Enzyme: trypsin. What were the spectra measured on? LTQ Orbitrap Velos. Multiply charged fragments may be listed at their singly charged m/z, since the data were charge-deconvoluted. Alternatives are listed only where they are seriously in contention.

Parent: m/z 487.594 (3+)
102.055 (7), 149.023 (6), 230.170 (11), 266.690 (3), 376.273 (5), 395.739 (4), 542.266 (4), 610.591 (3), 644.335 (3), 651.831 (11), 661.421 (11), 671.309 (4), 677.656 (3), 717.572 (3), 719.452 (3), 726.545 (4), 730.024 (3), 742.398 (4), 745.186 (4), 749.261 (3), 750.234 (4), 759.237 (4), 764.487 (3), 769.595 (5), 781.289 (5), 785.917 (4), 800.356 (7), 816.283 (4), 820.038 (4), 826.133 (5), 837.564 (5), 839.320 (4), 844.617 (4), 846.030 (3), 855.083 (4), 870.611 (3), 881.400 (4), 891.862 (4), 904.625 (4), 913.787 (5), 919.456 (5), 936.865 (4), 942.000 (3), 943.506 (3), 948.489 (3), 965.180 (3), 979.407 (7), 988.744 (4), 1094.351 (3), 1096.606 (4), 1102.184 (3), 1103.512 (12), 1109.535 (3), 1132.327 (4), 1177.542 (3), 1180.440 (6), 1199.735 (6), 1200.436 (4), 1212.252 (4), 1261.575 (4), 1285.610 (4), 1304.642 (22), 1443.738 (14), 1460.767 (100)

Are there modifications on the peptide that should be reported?
Yes, this peptide carries a TMT 6/10/11-plex tag on K9.

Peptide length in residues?
Length: 9 residues.

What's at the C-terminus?
Lysine (K).

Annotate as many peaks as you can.
102.055 is immonium E; 230.170 is intact tag; 266.690 is y2++; 376.273 is y1; 395.739 is y4++; 542.266 is b4; 644.335 is y8-NH3++; 661.421 is y3; 671.309 is b5; 800.356 is b6; 1304.642 is y8; 1460.767 is precursor

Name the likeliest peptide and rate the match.
RQQEEEERK(+229.16) (very strong, 99%)

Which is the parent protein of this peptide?
Spectrin beta chain, non-erythrocytic 1 (Sptbn1, Q62261), residues 2089 to 2097.

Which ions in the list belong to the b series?
b4, b5 and b6.